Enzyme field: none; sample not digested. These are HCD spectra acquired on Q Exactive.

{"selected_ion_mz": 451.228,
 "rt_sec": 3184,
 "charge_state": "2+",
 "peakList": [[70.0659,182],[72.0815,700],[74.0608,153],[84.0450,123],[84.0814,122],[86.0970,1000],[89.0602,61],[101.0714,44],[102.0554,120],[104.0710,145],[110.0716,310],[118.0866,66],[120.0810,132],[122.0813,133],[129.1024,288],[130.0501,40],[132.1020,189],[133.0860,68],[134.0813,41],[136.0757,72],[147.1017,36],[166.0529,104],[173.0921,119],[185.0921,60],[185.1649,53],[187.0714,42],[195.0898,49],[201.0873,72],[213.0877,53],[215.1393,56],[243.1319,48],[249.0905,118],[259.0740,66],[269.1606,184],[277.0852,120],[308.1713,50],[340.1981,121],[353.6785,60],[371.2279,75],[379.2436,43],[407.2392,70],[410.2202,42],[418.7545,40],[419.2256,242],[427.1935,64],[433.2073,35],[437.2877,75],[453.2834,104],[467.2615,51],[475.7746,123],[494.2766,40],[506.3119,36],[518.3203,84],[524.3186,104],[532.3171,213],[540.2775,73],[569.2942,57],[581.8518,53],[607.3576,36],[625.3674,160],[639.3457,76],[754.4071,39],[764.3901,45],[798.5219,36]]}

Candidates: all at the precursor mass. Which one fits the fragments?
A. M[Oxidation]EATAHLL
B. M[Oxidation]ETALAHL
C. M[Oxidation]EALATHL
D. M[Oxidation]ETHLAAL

B, which is M[Oxidation]ETALAHL.

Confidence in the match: very strong, 99%
Peaks accounted for: {"132.1020": "y1", "269.1606": "y2", "340.1981": "y3", "453.2834": "y4", "524.3186": "y5", "625.3674": "y6", "754.4071": "y7", "277.0852": "b2", "607.3576": "y6-18", "213.0877": "b2-64", "259.0740": "b2-18", "569.2942": "b6-64", "249.0905": "a2", "419.2256": "parent-64^2", "74.0608": "imm. T", "84.0450": "imm. E-18", "86.0970": "imm. L/I", "102.0554": "imm. E", "110.0716": "imm. H"}